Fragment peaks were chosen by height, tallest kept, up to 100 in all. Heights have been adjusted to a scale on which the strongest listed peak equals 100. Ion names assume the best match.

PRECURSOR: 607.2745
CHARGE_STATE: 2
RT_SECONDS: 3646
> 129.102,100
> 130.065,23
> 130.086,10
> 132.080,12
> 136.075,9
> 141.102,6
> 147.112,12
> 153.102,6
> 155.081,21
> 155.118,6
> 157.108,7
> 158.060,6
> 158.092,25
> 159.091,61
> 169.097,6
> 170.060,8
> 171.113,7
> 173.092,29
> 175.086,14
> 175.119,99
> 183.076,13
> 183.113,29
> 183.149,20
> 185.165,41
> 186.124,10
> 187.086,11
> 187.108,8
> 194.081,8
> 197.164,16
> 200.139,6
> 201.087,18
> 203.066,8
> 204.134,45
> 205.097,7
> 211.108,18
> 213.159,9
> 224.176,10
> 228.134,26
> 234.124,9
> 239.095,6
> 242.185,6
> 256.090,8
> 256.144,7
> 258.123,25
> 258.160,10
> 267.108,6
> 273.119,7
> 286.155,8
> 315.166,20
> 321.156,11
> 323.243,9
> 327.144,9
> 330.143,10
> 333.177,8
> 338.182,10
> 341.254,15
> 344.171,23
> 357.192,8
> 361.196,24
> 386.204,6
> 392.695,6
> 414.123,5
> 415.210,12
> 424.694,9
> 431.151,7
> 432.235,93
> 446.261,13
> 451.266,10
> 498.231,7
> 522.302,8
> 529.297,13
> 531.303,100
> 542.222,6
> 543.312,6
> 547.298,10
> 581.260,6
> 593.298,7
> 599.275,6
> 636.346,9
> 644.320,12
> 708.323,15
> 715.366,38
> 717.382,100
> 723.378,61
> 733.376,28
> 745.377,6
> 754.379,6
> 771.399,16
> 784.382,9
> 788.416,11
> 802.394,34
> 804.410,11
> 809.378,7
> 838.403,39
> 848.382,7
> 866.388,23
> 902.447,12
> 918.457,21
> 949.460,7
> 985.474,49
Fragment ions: 129.10 -> y1-H2O | 130.09 -> y1-NH3 | 147.11 -> y1 | 173.09 -> a2 | 183.08 -> b2-H2O | 186.12 -> y2-H2O | 187.11 -> y2-NH3 | 201.09 -> b2 | 204.13 -> y2 | 315.17 -> y3-H2O | 330.14 -> b3-H2O | 333.18 -> y3 | 424.69 -> y8-H2O 2+ | 446.26 -> y4 | 498.23 -> y9-H2O 2+ | 529.30 -> y5-CH4SO | 593.30 -> y5 | 708.32 -> y6 | 745.38 -> y7-CH4SO | 802.39 -> y8-CH4SO | 809.38 -> y7 | 848.38 -> y8-H2O | 866.39 -> y8 | 949.46 -> y9-CH4SO
Hits:
1. EAFGTDM(+15.99)LEGK - high
Molecular formula: C51H80N12O20S
Monoisotopic mass: 1212.5333 Da
Cleavages seen: 9 of 10
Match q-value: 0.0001
Observed mass: 1212.534 Da
Residues the ladder does not order: E1-A2
Looks chimeric with: LNFDSNALYR, 2+, precursor 606.80. Ions: 175.12 -> y1 | 228.13 -> b2 | 338.18 -> y2 | 451.27 -> y3 | 522.30 -> y4 | 636.35 -> y5 | 723.38 -> y6 | 838.40 -> y7 | 985.47 -> y8

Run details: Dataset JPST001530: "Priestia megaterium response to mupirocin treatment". The sample was sourced from Priestia megaterium NBRC 15308 = ATCC 14581. Sample details: strain: NBRC 15308 (ATCC 14581). Protease used: trypsin. For these measurements the instrument was Q Exactive.